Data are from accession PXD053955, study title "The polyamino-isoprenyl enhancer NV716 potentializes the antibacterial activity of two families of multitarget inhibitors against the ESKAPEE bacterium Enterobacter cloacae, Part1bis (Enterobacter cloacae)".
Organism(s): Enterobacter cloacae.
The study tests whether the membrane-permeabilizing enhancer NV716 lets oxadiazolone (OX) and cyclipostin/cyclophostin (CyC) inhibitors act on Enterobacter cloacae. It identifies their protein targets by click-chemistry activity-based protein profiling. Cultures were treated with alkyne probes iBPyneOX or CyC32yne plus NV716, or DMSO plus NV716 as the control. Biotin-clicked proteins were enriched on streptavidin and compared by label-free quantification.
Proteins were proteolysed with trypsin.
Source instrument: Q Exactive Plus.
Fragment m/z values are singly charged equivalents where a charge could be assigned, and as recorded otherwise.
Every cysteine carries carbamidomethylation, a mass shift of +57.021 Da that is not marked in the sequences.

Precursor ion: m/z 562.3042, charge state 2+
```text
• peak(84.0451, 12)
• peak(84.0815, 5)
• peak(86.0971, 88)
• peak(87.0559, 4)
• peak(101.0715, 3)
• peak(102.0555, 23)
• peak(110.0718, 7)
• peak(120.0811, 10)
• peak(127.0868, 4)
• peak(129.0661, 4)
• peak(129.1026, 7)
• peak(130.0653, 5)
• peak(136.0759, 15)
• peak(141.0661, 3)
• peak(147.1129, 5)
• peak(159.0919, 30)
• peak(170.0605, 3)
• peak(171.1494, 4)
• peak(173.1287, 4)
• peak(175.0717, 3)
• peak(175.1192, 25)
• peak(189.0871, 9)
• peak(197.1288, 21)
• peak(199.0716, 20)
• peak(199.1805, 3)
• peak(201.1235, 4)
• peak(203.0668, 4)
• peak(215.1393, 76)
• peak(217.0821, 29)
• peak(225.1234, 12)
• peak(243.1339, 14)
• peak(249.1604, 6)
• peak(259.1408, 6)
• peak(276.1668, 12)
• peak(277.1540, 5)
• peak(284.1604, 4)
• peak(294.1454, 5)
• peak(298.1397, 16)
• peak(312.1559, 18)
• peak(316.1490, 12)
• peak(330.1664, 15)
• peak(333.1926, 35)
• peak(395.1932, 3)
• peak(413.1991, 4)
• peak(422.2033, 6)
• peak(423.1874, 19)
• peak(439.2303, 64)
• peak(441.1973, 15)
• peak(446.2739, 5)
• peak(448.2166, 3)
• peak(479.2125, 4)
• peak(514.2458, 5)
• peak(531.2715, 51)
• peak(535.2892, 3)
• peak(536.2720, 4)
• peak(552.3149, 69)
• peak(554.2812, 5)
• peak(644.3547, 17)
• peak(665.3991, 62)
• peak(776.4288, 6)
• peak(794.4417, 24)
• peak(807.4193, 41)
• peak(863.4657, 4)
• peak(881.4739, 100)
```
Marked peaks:
imm(E-H2O)	84.0451
imm(L/I)	86.0971
a1	102.0555
imm(Y)	136.0759
internal LS-CO	173.1287
y1	175.1192
internal SE-CO	189.0871
internal SE-H2O	199.0716
internal LS	201.1235
a2	215.1393
internal SE	217.0821
b2-H2O	225.1234
b2	243.1339
internal IY-CO	249.1604
y2-NH3	259.1408
y2	276.1668
internal IY	277.1540
b3-H2O	312.1559
b3	330.1664
y3-NH3	422.2033
y3	439.2303
b4-H2O	441.1973
y4-NH3	535.2892
y4	552.3149
b5-H2O	554.2812
y5	665.3991
y6-H2O	776.4288
y6	794.4417
y7-H2O	863.4657
y7	881.4739
Possible peptides:
1. ELSELIYTR, 99%
Elemental formula: C50H82N12O17
Monoisotopic mass: 1122.5921 Da
Error: +1.6 ppm
Matched intensity: 68%
Bond coverage: 7 of 8
From protein: Methionine--tRNA ligase (metG, A0AB37VK45)
Residues: 105-113
Taxon: Enterobacter cloacae